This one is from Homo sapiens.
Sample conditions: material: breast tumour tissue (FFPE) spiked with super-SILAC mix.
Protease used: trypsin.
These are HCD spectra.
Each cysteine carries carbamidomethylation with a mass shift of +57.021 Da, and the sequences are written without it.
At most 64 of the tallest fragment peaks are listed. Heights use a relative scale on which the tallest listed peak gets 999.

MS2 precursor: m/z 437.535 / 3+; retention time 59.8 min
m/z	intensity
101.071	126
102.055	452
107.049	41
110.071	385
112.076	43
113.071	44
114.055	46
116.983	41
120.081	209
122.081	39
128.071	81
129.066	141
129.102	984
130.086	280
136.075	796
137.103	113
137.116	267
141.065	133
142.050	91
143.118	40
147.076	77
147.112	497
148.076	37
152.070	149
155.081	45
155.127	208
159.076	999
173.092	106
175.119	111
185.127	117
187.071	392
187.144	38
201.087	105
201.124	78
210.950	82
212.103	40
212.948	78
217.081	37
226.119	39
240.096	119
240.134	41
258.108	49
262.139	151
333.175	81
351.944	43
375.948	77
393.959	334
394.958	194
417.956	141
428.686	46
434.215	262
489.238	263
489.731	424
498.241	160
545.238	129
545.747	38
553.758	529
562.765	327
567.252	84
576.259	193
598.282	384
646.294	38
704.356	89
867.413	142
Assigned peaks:
147.112: y1
262.139: y2
333.175: y3
576.259: y5
704.356: y6
867.413: y7
434.215: y7 2+
498.241: y8 2+
562.765: y9 2+
598.282: y10 2+
187.071: b2
129.102: y1-H2O
130.086: y1-NH3
489.238: y8-H2O 2+
489.731: y8-NH3 2+
553.758: y9-H2O 2+
159.076: a2
173.092: internal AE-CO
201.087: internal AE
240.096: internal EQ-H2O
258.108: internal EQ
101.071: Imm-Q
102.055: Imm-E
136.075: Imm-Y
Possible sequences: {"N(+0.98)AEQYKDQADK": "high, 99%"}
Monoisotopic mass: 1309.5786 Da; Intensity explained: 66%; Bond coverage: 9 of 10; Source protein: Myosin-9 (MYH9, P35579); Species: Homo sapiens; Precursor neutral mass: 1309.583 Da; Residues whose order the peaks leave open: D7-Q8